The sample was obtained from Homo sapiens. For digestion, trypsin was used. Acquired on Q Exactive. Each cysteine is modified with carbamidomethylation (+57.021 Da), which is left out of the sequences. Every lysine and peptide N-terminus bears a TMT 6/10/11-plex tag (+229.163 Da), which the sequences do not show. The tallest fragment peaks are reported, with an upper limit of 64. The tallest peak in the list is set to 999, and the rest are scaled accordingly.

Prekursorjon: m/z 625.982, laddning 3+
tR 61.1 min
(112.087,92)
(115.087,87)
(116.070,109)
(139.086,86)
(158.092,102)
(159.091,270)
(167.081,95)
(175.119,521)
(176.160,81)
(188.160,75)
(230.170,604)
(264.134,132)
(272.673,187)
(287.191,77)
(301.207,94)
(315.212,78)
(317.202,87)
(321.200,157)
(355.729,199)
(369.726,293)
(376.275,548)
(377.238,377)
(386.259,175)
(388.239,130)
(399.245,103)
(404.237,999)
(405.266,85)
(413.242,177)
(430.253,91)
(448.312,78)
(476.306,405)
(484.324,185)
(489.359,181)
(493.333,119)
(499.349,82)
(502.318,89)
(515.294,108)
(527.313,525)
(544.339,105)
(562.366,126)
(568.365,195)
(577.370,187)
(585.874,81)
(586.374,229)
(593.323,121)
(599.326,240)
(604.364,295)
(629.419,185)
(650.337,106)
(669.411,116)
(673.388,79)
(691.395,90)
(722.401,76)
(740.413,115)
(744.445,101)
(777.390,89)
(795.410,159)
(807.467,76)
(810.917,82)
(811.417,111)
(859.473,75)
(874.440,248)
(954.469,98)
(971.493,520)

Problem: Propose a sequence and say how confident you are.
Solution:
1) SARPPS[Phospho]PPLSSWER (99%)

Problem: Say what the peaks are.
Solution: b6-H3PO4(2+) = 404.237; whole tag = 230.170; b3-NH3 = 527.313; y1 = 175.119; y8 = 971.493; b5(2+) = 369.726; imm(W) = 159.091; y7 = 874.440; b3(2+) = 272.673; b4(2+) = 321.200; b2 = 388.239; p-H3PO4(3+) = 593.323; b10(2+) = 650.337; b3 = 544.339; y1-NH3 = 158.092; y8-NH3 = 954.469; imm(R-NH3) = 112.087; y6 = 777.390; b1 = 317.202; b6-H3PO4 = 807.467

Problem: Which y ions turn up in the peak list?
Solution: y1, y6, y7 and y8.